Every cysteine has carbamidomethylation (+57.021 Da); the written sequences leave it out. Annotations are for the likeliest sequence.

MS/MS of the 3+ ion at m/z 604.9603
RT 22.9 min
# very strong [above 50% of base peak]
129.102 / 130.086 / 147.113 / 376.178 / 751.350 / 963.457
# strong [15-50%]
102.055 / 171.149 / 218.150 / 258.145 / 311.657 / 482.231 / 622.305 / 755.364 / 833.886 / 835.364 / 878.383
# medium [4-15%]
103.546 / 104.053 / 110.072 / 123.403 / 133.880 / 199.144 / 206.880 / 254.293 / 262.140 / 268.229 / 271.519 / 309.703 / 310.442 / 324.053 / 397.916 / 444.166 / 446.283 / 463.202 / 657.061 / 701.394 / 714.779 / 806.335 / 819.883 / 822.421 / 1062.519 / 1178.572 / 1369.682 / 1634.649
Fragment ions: y1 = 147.113, y8 = 963.457, y8^2 = 482.231, y9 = 1062.519, b6 = 622.305, b6^2 = 311.657, b7 = 751.350, b7^2 = 376.178, b15^2 = 833.886, y1-H2O = 129.102, y1-NH3 = 130.086, y2-H2O = 258.145, b4-NH3 = 463.202, imm E = 102.055, imm M = 104.053, imm H = 110.072
Match: HRDAAAEVPSRDTMEK [90%]
Mods: none
Intensity explained: 65%
Bonds covered: 4 of 15
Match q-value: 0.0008
From protein: Chromogranin-A (Chga, P26339)
Protein positions: 137-152
Organism: Mus musculus
Precursor neutral mass: 1811.859 Da
Stretches of unproven order: H1-A6, P9-E15

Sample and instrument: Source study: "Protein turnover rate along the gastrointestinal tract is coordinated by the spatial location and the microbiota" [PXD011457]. The analysed material came from Mus musculus. The peptides result from digestion with trypsin. For these spectra the fragmentation method was HCD.